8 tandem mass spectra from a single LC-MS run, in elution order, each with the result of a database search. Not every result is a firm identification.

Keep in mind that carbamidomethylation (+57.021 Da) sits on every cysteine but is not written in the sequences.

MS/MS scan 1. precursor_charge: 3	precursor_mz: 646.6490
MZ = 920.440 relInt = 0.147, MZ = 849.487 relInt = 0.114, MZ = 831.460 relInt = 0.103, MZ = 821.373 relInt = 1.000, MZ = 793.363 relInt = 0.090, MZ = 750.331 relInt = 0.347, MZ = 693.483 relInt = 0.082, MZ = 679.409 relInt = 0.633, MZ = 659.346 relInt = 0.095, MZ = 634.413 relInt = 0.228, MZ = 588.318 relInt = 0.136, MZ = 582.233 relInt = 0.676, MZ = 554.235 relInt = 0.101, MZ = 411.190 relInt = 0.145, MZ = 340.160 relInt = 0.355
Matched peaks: 679.41 y7, 750.33 b8, 821.37 b9, 411.19 b9^2, 920.44 b10, 849.49 y9-H3PO4
Hits:
* HGGVCAPAAVATS[Phospho]PPGAIPK 0.70
* HGGVCAPAAVAT[Phospho]SPPGAIPK 0.20
Positional isomers that this scan does not fully resolve.

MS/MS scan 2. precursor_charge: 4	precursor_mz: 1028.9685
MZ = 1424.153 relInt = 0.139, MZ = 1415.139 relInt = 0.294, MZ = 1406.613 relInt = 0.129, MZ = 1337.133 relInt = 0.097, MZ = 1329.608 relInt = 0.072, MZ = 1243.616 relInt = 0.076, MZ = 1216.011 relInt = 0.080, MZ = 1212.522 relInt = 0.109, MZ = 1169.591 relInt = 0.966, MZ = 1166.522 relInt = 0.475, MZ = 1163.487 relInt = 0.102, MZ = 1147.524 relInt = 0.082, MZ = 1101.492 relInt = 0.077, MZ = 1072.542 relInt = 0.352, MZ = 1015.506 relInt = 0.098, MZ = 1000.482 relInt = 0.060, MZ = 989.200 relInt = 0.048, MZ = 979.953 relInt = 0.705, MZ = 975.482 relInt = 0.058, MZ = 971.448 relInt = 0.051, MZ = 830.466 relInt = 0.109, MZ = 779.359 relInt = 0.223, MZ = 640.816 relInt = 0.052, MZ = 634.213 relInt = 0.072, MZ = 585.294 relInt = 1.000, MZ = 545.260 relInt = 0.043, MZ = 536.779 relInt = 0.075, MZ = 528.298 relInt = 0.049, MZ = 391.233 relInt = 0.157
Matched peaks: 391.23 y3, 528.30 y4, 975.48 y7, 1072.54 y8, 536.78 y8^2, 1169.59 y9, 585.29 y9^2, 640.82 y10-H2O^2, 1166.52 y19-H3PO4^2, 1337.13 y22-H3PO4^2, 1212.52 b11-NH3, 779.36 internal-PPFYHH
Hits:
* QIAQSKEDDDVIVNKPHVS[Phospho]DEEEEEPPFYHHPFK 0.55
* QIAQS[Phospho]KEDDDVIVNKPHVSDEEEEEPPFYHHPFK 0.05
* other 0.40
Positional isomers that this scan does not fully resolve.

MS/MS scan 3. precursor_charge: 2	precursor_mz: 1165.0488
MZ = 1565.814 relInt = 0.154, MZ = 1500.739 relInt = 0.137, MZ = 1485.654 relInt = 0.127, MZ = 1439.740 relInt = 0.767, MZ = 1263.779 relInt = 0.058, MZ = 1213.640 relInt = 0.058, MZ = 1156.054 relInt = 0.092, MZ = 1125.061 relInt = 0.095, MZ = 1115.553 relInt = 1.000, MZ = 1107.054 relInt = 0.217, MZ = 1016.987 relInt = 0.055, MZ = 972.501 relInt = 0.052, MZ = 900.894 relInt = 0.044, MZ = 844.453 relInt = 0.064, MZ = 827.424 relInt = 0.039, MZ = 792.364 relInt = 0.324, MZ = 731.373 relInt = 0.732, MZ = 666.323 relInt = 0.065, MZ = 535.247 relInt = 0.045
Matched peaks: 535.25 y5, 731.37 y7, 844.45 y8, 972.50 y9, 1213.64 y11, 1439.74 y13, 666.32 b6, 1485.65 b13, 827.42 y8-NH3, 1565.81 y15-H3PO4, 1016.99 y19-H3PO4^2, 792.36 b8-H3PO4, 1500.74 b14-H3PO4, 1156.05 prec-H2O^2
Hits:
* VVNTDHGS[Phospho]PEQLQIPVTDSGR 0.90

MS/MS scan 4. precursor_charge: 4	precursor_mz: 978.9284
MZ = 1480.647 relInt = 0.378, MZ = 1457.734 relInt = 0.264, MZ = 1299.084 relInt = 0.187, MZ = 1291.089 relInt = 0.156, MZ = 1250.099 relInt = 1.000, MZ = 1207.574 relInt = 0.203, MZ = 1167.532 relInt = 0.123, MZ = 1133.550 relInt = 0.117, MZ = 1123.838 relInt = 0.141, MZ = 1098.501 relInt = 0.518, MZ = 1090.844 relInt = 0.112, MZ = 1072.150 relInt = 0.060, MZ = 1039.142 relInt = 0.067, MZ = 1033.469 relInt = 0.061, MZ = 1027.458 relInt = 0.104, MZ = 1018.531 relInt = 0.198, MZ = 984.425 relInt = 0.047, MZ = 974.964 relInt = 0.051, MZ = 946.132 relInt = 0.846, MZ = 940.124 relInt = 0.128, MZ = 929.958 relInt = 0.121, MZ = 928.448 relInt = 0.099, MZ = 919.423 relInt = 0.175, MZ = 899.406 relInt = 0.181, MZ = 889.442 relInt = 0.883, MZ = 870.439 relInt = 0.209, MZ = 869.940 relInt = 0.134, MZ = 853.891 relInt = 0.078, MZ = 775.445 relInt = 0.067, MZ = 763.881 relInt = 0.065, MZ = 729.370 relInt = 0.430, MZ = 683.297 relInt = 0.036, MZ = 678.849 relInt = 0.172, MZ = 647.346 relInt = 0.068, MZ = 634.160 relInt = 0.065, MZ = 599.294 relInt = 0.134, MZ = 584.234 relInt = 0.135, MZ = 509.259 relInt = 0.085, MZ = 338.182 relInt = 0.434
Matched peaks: 647.35 y6, 775.45 y7, 1018.53 y9, 1133.55 y10, 1457.73 y13, 729.37 y13^2, 919.42 b9, 763.88 y14-H3PO4^2, 928.45 y17-H3PO4^2, 1207.57 y22-H3PO4^2, 1291.09 y23-H2O^2, 584.23 b6-H2O, 683.30 b7-H2O, 1480.65 b14-H2O
Hits:
* EGETQGVAFEHESPADFQNSQS[Phospho]PVQDQDKSQLSGR 0.85
* EGETQGVAFEHESPADFQNS[Phospho]QSPVQDQDKSQLSGR 0.05
Positional isomers that this scan does not fully resolve.

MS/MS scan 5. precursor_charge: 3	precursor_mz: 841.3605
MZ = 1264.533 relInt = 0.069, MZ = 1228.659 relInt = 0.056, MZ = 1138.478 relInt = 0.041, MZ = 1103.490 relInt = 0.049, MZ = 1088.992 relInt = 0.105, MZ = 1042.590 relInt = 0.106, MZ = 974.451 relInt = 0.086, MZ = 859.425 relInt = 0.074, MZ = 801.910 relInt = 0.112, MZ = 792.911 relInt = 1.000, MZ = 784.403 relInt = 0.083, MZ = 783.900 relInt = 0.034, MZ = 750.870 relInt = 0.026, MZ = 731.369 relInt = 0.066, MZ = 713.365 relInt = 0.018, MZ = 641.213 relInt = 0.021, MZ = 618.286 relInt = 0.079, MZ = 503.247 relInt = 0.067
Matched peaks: 618.29 y5, 731.37 y6, 859.43 y7, 974.45 y8, 1103.49 y9, 713.37 y6-H2O
Hits:
* TFPLAHS[Phospho]PQAECEDQLDAQER 0.75
* T[Phospho]FPLAHSPQAECEDQLDAQER 0.15
Positional isomers that this scan does not fully resolve.

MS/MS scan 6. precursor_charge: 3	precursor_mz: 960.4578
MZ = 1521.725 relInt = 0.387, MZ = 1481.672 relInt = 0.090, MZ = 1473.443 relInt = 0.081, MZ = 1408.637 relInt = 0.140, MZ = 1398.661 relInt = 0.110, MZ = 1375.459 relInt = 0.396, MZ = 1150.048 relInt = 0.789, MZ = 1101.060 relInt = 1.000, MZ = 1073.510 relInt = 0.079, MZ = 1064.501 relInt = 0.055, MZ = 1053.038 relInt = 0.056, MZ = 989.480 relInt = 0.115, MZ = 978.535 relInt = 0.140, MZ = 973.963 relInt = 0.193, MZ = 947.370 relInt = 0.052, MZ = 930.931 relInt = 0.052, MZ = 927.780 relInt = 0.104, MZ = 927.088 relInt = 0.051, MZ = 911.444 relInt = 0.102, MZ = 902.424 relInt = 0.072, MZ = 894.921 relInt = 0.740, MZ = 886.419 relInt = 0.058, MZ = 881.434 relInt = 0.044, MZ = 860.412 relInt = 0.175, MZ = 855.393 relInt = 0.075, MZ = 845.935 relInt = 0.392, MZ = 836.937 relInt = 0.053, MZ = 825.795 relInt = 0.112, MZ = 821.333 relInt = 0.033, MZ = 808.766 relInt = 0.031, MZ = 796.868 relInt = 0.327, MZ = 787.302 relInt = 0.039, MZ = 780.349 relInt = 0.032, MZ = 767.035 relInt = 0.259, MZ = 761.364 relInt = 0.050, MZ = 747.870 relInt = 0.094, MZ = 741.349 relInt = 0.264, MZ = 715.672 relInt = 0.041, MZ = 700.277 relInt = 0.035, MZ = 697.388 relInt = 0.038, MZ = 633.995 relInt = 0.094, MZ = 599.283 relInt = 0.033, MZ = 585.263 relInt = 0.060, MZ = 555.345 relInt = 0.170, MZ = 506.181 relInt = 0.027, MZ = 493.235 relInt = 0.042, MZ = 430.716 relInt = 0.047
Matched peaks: 860.41 y8, 430.72 y8^2, 1481.67 y14, 741.35 y14^2, 902.42 y17^2, 697.39 b7, 1398.66 b13, 796.87 y15-NH3^2, 978.54 b10-H3PO4, 927.78 prec-H3PO4^3
Hits:
* RATLGPTPTT[Phospho]PPQPPDPSQPPPGPMQH 0.45
* RATLGPTPT[Phospho]TPPQPPDPSQPPPGPMQH 0.10
* RATLGPT[Phospho]PTTPPQPPDPSQPPPGPMQH 0.05
* other 0.40
Positional isomers that this scan does not fully resolve.

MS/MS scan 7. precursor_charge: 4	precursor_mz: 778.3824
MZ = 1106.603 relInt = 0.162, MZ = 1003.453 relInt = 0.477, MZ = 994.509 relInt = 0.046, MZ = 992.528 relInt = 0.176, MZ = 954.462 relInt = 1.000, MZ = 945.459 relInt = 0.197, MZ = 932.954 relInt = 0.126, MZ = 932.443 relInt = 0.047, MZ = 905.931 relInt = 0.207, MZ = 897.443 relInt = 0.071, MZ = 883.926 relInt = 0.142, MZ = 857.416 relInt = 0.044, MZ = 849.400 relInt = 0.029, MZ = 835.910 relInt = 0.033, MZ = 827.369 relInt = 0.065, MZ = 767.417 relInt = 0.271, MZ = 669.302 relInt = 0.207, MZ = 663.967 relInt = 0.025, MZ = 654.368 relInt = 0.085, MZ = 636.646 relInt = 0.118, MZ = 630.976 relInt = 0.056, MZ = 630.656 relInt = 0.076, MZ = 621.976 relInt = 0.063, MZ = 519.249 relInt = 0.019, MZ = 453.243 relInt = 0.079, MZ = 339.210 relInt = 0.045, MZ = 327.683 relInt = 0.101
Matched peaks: 654.37 y5, 327.68 y5^2, 519.25 y8^2, 827.37 y14^2, 1003.45 y18^2, 669.30 y18^3, 767.42 b7, 992.53 b9, 857.42 y16-H3PO4^2, 905.93 y17-H3PO4^2, 954.46 y18-H3PO4^2, 453.24 internal-PQGAV
Hits:
* KWPQGAVPQLPPSAPATSEMTTT[Phospho]PERPR 0.40
* KWPQGAVPQLPPSAPATS[Phospho]EMTTTPERPR 0.15
* KWPQGAVPQLPPSAPATSEMT[Phospho]TTPERPR 0.10
* KWPQGAVPQLPPSAPAT[Phospho]SEMTTTPERPR 0.10
* other 0.25
Positional isomers that this scan does not fully resolve.

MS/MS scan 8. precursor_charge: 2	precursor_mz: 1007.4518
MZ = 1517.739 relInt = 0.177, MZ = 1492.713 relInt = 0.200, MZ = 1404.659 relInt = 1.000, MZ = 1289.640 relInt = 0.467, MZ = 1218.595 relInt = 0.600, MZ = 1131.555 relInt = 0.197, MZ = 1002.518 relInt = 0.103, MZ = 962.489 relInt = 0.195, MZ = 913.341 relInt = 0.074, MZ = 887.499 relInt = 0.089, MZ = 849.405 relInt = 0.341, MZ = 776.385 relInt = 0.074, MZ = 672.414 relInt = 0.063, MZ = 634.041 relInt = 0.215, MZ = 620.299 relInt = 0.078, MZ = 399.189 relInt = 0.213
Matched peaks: 672.41 y6, 887.50 y8, 1002.52 y9, 1131.56 y10, 1218.60 y11, 1289.64 y12, 1404.66 y13, 1517.74 y14, 399.19 b4-H3PO4
Hits:
* S[Phospho]ESLIDASEDSQLEAAIR 0.55
* SES[Phospho]LIDASEDSQLEAAIR 0.35
Positional isomers that this scan does not fully resolve.

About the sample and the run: The biological source of the sample is Homo sapiens. Conditions of this sample: strain: HL-60; material: acute myeloid leukaemia cell line cells; health: acute myeloid leukaemia; treatment: cytarabine; dose: 2 µM; time: 2 h; extract: phosphopeptide enrichment (TiO2). Cleavage enzyme: trypsin. What were the spectra measured on? Q Exactive.